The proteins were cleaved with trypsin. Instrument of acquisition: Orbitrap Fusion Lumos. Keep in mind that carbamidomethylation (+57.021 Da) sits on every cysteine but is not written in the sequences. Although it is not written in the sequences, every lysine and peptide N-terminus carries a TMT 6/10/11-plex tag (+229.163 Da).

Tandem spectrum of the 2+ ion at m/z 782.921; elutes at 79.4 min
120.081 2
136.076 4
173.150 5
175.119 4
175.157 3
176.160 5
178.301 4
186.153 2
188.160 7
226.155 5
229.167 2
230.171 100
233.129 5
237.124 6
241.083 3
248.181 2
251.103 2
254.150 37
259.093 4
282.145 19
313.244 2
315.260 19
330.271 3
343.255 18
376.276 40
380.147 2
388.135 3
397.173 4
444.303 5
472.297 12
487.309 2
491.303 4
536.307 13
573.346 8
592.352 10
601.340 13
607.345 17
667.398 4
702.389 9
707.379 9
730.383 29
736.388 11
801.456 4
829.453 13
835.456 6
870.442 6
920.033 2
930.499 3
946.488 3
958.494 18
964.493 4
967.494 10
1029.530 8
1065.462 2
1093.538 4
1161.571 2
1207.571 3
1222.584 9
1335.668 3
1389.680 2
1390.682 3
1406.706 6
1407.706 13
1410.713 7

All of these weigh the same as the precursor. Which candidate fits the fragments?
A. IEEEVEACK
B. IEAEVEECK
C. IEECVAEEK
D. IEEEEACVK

A, sequence IEEEVEACK. The b and y ions that match come to 15 for A, 7 for B, 7 for C and 9 for D.

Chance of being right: 99%
Marked peaks: y_1 at 376.276; y_2 at 536.307; y_3 at 607.345; y_4 at 736.388; y_5 at 835.456; y_6 at 964.493; y_7 at 1093.538; y_8 at 1222.584; b_1 at 343.255; b_2 at 472.297; b_3 at 601.340; b_4 at 730.383; b_5 at 829.453; b_6 at 958.494; b_7 at 1029.530; y_6-H2O at 946.488; a_1 at 315.260; a_2 at 444.303; a_3 at 573.346; a_4 at 702.389; a_5 at 801.456; a_6 at 930.499; internal EE-H2O at 241.083; internal EE at 259.093; internal EEE at 388.135; whole tag at 230.171